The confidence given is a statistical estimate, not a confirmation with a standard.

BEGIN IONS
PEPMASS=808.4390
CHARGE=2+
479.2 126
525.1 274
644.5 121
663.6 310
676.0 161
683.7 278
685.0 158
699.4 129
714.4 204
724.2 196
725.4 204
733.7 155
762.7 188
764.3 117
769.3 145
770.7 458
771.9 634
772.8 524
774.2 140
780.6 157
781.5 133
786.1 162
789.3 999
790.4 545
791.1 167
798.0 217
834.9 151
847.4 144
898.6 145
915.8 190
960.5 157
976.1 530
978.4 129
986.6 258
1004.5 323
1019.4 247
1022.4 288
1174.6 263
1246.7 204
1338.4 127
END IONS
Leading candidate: VSLAAQYSIASPSPPK (high)
Elemental formula: C73H118N18O23
Precursor error: +1.1 ppm
Backbone bonds with an ion: 3 of 15
Taxon: Ceratopteris richardii
Measured neutral mass: 1614.863 Da
Order taken from the database: V1-A5, Q6-A10, P12-K16
Fragment ions: {"b10": 1004.5, "y5": 525.1, "y11": 1174.6, "b10-H2O": 986.6}

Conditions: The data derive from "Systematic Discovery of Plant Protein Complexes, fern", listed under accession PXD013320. Source organism: Ceratopteris richardii. Experimental condition: run type: fraction series; material: frond extract; extract: native extract, size exclusion chromatography. The protease here was trypsin. The mass spectrometer used for acquisition was Orbitrap Fusion. Fragments were measured at unit resolution, so match them within 0.5 m/z.